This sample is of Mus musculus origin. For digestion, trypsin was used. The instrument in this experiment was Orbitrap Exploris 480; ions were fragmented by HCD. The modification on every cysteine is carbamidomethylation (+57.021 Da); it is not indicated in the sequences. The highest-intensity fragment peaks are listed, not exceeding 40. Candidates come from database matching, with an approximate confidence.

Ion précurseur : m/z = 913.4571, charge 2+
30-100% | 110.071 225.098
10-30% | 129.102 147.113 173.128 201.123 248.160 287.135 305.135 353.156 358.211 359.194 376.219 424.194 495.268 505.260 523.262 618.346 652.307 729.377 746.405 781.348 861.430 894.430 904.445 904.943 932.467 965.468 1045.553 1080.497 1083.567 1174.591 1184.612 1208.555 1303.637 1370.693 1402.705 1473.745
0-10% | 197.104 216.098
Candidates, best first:
* HSQAVEELADQLEQTK | fairly high, 90%
Modifications: none
Monoisotopic mass: 1824.8854 Da
Precursor error: +7.8 ppm
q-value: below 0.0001
Precursor neutral mass: 1824.900 Da
Order not fixed by the main ion series: H1-S2
Interpreted peaks:
110.071: imm. H
129.102: y1-H2O
147.113: y1
197.104: a2
216.098: internal SQ
225.098: b2
248.160: y2
287.135: internal SQA
353.156: b3
358.211: y3-H2O
359.194: y3-NH3
376.219: y3
424.194: b4
495.268: a5
505.260: y4
523.262: b5
618.346: y5
652.307: b6
729.377: y6-NH3
746.405: y6
781.348: b7
861.430: y7
894.430: b8
904.445: parent-H2O²⁺
904.943: parent-NH3²⁺
932.467: y8
965.468: b9
1045.553: y9
1080.497: b10
1174.591: y10
1208.555: b11
1303.637: y11
1402.705: y12
1473.745: y13